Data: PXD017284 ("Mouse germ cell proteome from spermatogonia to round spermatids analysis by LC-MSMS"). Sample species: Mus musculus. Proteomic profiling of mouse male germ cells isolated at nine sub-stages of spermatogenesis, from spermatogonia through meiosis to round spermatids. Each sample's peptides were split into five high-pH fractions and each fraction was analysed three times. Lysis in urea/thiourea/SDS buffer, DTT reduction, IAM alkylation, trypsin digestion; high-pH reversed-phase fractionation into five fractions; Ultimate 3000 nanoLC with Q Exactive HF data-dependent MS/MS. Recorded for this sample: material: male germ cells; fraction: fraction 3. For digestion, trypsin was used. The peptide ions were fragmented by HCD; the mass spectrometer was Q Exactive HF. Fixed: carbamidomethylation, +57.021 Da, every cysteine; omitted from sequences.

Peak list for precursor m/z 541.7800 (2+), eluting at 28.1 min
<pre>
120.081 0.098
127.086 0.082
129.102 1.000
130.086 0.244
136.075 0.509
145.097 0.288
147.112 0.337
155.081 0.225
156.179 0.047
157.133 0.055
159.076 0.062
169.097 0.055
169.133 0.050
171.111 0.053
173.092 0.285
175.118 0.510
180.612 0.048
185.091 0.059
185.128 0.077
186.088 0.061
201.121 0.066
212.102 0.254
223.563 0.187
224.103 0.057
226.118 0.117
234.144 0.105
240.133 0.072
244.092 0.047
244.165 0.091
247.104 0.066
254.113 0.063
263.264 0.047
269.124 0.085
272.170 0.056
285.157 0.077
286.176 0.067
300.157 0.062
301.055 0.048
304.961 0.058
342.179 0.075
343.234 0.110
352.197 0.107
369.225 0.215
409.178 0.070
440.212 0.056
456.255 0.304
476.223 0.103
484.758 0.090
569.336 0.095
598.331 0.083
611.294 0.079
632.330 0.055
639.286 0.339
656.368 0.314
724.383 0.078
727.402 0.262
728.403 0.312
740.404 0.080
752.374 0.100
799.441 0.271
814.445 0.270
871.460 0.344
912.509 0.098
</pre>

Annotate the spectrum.
y1 +R	175.118
y2 +P	272.170
y3 +P	369.225
y4 +S	456.255
y5 +L	569.336
y6 +S	656.368
y7 +A	727.402
y8 +S	814.445
y9 +G	871.460
y10^2 +P	484.758
b3 +GGP	212.102
b4 +G	269.124
y3-NH3	352.197
b6-H2O	409.178

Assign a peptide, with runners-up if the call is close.
GGPGSASLSPPR (99%)

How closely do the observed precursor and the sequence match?
We calculate m/z 541.7831, so the error is -5.7 ppm.

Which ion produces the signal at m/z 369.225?
m/z 369.225 is y3: the last 3 residues (PPR), charge 1+.